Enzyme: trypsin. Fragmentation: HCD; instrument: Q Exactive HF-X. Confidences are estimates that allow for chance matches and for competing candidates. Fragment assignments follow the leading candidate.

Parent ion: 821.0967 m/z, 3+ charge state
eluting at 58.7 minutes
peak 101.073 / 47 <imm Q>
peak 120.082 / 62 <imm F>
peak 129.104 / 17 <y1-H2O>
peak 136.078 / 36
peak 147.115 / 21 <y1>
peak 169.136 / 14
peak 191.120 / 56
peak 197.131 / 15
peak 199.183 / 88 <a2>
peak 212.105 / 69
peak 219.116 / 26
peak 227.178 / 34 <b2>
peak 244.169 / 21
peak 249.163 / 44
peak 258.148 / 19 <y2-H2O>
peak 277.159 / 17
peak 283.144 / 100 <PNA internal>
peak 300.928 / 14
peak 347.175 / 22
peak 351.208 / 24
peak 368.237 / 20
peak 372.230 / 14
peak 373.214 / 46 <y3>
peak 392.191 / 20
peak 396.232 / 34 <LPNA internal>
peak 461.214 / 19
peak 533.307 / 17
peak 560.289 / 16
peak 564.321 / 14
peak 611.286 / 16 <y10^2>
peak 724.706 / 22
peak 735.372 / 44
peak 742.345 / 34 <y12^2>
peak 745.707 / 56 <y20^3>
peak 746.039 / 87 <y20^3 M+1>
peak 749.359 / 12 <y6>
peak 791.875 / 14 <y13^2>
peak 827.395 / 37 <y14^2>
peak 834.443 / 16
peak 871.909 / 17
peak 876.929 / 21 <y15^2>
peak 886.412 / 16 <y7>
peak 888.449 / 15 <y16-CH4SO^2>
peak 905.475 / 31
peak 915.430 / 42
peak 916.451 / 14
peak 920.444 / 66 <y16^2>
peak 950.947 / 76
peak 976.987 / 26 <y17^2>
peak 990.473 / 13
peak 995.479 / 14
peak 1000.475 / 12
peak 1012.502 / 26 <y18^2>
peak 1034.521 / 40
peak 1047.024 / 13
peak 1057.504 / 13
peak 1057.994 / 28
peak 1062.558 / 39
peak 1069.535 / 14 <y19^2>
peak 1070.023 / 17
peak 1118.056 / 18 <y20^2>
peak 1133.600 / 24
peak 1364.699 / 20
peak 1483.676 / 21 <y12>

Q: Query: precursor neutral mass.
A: 2460.268 Da = 3 × (m/z − 1.00728).

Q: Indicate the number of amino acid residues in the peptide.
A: A total of 22 residues.

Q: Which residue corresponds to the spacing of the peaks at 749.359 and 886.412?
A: The interval measures 137.053 and matches histidine (H), residue mass 137.059.

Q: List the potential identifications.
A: LLPNALSVAVFDTSFHQTM(ox)PEK (0.99)
Looks chimeric with: AFQNVASFDDTMVEAVSDETRK/3 at m/z 820.73, with b2 = 219.116, b3 = 347.175, b5 = 560.289, y6 = 735.372, y7 = 834.443, y8 = 905.475, y9 = 1034.521, y10 = 1133.600